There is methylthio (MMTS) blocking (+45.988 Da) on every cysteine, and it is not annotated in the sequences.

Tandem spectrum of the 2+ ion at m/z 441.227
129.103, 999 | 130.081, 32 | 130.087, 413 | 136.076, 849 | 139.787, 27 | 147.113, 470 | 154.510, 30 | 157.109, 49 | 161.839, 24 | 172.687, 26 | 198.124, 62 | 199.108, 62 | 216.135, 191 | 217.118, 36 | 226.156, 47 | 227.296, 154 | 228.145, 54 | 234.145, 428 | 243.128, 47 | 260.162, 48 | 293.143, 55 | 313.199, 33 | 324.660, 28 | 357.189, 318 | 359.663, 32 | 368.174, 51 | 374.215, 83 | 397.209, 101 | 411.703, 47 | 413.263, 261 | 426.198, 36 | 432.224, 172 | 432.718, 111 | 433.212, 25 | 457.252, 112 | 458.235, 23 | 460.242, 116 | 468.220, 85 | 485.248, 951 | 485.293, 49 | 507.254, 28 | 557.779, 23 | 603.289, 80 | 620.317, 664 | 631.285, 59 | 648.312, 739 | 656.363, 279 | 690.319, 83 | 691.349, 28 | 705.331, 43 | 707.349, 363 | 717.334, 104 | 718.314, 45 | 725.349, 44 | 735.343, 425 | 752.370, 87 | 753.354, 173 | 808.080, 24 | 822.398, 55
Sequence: RAEQYSK
Assignment confidence: confident, 99%
Other candidates: none in contention
Modified residues: none | Molecular formula: C37H60N12O13 | Calculated mass: 880.4403 Da | Intensity explained: 79% | Bond coverage: 6 of 6 | Source protein: Large ribosomal subunit protein uL30y (RPL7B, P60040) | Position in protein: 47-53 | Order not fixed by the main ion series: none
What each peak is:
147.11  y1
234.15  y2
397.21  y3
725.35  y6
228.15  b2
357.19  b3
485.25  b4
243.13  b4 2+
648.31  b5
324.66  b5 2+
735.34  b6
368.17  b6 2+
129.10  y1-H2O
130.09  y1-NH3
216.14  y2-H2O
217.12  y2-NH3
507.25  y4-H2O
468.22  b4-NH3
631.29  b5-NH3
717.33  b6-H2O
718.31  b6-NH3
359.66  b6-NH3 2+
457.25  a4
620.32  a5
707.35  a6
432.22  prec-H2O 2+
432.72  prec-NH3 2+
136.08  imm. Y

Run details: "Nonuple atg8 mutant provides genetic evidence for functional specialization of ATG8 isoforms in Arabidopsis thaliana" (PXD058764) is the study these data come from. Species: Arabidopsis thaliana. Conditions of this sample: strain: Col-0; material: seedlings, 7-day-old; extract: streptavidin pull-down of biotinylated proteins, on-bead trypsin digest. The digestion used trypsin. Mass spectrometer Orbitrap Exploris 480, fragmentation HCD.